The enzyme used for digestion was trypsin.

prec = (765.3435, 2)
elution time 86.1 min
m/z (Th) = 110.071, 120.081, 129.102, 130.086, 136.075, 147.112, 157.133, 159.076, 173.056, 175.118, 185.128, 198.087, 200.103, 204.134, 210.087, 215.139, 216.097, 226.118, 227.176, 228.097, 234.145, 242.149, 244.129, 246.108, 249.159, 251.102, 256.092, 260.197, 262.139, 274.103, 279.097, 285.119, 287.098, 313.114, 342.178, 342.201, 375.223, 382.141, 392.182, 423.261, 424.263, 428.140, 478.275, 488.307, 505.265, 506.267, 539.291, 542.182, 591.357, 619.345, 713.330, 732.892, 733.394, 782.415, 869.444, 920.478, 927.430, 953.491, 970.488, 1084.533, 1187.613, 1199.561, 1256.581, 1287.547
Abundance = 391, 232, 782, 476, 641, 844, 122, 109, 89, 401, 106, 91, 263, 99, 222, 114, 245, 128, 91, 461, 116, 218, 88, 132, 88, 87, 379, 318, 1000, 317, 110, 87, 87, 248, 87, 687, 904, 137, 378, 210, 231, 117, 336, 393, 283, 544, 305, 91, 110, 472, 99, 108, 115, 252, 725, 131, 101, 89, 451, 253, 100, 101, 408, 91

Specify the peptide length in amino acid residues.
The peptide has 14 residues.

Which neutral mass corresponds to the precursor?
Applying (m/z − 1.00728) × 2 yields 1528.672 Da.

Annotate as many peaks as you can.
y1 +K = 147.112, y2 +D = 262.139, y3 +I = 375.223, y4 +I = 488.307, y5 +M = 619.345, y6 +Y = 782.415, y7 +S = 869.444, y8 +T = 970.488, y9 +N = 1084.533, y10 +D = 1199.561, y11 +G = 1256.581, b2 +DG = 173.056, b3 +T = 274.103, y1-H2O = 129.102, y1-NH3 = 130.086, y2-H2O = 244.129, b3-H2O = 256.092, b4-H2O = 313.114, b5-H2O = 428.140, b6-H2O = 542.182, a3 = 246.108, int. GT = 159.076, int. NT-H2O = 198.087, int. NT = 216.097, int. II = 227.176, int. SY = 251.102, int. GDN = 287.098, int. IID = 342.201, int. SYM = 382.141, immonium Y = 136.075

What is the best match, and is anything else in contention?
DGTGDNTSYMIIDK
How sure: secure

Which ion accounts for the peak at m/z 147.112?
Ion y1 is the peak at m/z 147.112: the last residue (K), charge 1+.